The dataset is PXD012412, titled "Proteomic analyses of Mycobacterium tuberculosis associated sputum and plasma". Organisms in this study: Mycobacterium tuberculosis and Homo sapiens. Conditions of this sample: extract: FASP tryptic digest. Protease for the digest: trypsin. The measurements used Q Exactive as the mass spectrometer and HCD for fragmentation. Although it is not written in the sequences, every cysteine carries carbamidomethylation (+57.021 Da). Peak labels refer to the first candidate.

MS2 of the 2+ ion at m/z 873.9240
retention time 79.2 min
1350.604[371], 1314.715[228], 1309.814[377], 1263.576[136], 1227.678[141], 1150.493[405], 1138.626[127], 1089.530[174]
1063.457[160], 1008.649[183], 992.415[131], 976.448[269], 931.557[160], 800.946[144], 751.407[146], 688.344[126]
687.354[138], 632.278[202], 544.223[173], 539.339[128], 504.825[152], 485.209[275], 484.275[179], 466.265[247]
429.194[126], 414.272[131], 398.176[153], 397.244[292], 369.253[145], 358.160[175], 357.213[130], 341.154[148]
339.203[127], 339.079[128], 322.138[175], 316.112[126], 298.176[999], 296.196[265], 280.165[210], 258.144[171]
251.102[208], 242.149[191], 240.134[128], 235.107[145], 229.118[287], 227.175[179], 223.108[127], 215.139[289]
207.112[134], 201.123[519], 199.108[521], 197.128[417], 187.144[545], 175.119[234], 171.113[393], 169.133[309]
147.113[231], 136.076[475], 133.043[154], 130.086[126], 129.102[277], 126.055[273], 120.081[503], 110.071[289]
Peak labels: 341.154 [y3 +HAN]; 398.176 [y4 +G]; 485.209 [y5 +S]; 632.278 [y6 +F]; 992.415 [y9 +CSL]; 1063.457 [y10 +A]; 1150.493 [y11 +S]; 1263.576 [y12 +I]; 1350.604 [y13 +S]; 199.108 [b2 +TP]; 298.176 [b3 +V]; 397.244 [b4 +V]; 484.275 [b5 +S]; 280.165 [b3-H2O]; 466.265 [b5-H2O]; 171.113 [a2]; 296.196 [internal PVV]; 110.071 [immonium H]; 120.081 [immonium F]; 133.043 [immonium C(cam)]
Leading candidate: TPVVSISACSLFSGHAN (confident, 99%)
Molecular formula: C75H119N21O25S
Matched intensity: 40%
Cleavages seen: 11 of 16
Taxon: Homo sapiens
Peptide ends: one end was not made by the enzyme
Order not fixed by the main ion series: T1-P2, C9-L11, H15-N17